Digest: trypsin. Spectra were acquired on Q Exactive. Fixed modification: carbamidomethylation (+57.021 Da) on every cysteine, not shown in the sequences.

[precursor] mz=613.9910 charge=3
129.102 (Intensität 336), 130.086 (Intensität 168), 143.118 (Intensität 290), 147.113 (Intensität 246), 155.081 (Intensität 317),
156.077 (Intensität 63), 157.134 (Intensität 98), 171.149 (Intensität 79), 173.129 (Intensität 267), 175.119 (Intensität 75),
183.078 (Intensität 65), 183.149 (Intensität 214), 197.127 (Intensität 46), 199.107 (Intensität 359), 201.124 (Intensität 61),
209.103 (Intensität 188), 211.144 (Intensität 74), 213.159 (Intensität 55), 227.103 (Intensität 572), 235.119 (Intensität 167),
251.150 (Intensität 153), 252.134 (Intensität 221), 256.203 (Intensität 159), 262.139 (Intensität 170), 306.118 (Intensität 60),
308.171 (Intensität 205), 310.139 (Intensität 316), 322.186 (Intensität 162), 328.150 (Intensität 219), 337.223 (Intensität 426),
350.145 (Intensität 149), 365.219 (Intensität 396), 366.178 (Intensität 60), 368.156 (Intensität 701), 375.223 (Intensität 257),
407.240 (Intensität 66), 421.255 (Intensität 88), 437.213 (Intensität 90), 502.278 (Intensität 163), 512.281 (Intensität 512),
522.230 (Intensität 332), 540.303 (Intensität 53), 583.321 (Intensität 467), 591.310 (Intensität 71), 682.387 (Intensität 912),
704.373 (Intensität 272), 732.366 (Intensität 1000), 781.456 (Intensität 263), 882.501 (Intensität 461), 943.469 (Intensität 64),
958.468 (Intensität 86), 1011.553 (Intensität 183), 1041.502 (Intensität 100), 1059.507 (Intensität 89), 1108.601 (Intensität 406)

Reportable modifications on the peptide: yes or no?
Nope.

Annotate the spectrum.
y1 +K (147.113); y2 +D (262.139); y3 +L (375.223); y4 +H (512.281); y5 +A (583.321); y6 +V (682.387); y7 +V (781.456); y8 +T (882.501); y9 +E (1011.553); y10 +P (1108.601); b3 +TEH (368.156); b5 +PG (522.230); b7 +PL (732.366); b9 +PE (958.468); b10 +T (1059.507); y1-H2O (129.102); y1-NH3 (130.086); b3-H2O (350.145); b10-H2O (1041.502); a7 (704.373); int(PG) (155.081); int(TV-CO) (173.129); int(PL-CO) (183.149); int(PE-CO) (199.107); int(TV) (201.124); int(AH) (209.103); int(PL) (211.144); int(PE) (227.103); int(HP) (235.119); int(HL) (251.150); int(PGP) (252.134); int(VAH) (308.171); int(PET-H2O) (310.139); int(AHL) (322.186); int(PET) (328.150); int(PGPL) (365.219); int(HLD) (366.178); int(VVAH) (407.240); int(VAHL) (421.255); int(AHLD) (437.213); int(PGPLPE) (591.310)

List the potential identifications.
1. TEHPGPLPETVVAHLDK (near certain, 99%)